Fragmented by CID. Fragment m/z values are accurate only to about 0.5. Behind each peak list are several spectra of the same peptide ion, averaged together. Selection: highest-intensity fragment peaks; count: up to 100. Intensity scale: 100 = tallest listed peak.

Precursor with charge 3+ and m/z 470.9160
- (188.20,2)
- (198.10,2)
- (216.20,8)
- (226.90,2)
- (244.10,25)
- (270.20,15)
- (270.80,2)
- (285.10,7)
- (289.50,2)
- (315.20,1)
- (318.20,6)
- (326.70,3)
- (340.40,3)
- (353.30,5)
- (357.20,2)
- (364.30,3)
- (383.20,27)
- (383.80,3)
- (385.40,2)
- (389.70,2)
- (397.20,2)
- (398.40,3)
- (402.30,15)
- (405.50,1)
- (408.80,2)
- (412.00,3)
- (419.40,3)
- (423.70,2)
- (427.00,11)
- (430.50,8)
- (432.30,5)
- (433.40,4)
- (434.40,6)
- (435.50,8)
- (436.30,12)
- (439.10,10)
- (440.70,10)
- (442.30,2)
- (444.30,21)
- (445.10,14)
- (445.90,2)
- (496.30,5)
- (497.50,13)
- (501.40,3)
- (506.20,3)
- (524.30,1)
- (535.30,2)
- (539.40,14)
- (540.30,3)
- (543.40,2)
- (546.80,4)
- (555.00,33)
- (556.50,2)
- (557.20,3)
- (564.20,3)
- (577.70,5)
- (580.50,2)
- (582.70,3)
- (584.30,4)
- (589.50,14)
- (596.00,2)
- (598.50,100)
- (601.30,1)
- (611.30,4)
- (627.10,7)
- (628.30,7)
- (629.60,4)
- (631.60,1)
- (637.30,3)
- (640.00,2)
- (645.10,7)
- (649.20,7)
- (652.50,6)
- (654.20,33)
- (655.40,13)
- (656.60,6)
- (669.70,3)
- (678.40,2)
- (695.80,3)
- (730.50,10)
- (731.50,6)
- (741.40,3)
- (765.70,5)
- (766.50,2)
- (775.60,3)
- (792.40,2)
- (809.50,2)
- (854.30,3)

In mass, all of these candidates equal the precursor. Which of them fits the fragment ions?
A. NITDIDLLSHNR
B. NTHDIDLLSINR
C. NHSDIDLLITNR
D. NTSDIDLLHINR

Chosen: D (NTSDIDLLHINR).

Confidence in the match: 0.99
Peak labels: a2 (188.20), b2 (216.20), y4 2+ (270.20), y6 2+ (383.20), y3 (402.30), y7 2+ (440.70), y8 2+ (497.50), y4 (539.40), y4 13C (540.30), y9 2+ (555.00), y10-H2O 2+ (589.50), y10 2+ (598.50), y5 (652.50)